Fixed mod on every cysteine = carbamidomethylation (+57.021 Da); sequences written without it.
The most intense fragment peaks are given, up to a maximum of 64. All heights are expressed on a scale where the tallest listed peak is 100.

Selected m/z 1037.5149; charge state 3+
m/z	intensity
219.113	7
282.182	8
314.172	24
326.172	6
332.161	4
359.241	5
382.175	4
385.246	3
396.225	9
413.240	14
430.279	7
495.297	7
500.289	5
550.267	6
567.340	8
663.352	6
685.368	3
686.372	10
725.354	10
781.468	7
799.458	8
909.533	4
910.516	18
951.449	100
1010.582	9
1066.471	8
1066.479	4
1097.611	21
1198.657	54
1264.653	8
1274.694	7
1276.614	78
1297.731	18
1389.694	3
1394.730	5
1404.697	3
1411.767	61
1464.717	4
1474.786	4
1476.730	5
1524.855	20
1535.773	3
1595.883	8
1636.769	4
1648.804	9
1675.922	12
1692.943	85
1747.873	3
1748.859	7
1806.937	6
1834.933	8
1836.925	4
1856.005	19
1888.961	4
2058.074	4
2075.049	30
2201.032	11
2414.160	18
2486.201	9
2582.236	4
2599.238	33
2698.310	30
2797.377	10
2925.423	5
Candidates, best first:
  ALEVVNAGRPPCPLCSLPLDPEGHVCPR [highly likely, 90%]
Mods: only the fixed ones | Error: -1.0 ppm | Cleavages seen: 13 of 27 | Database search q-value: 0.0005 | Source protein: DUF3090 domain-containing protein (SRIMR7_33215, A0ABY3Z9N3) | Position in protein: 161-188 | Organism: Streptomyces rimosus | Measured neutral mass: 3109.523 Da | Order not shown by the fragments: A1-E3, N6-A7, G8-R9, P10-C12, P13-L14, P18-L19, P21-E22, G23-R28
Fragment ions: 314.172: b3; 326.172: internal PLD; 385.246: a4; 413.240: b4; 725.354: y6; 910.516: b9; 951.449: y8; 1066.471: y9; 1264.653: b12; 1276.614: y11; 1389.694: y12; 1474.786: b14; 1476.730: y13; 1636.769: y14; 1806.937: a17; 1834.933: b17; 2201.032: y19; 2414.160: y21; 2599.238: y23; 2698.310: y24; 2797.377: y25

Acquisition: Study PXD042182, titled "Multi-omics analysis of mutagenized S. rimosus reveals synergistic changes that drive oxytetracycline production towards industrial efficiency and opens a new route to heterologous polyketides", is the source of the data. Sample organism: Streptomyces rimosus subsp. rimosus. Sample details: material: cells. Proteolysis: trypsin. What were the spectra measured on? Q Exactive HF. The software merged each recognised isotope cluster into one peak at charge 1.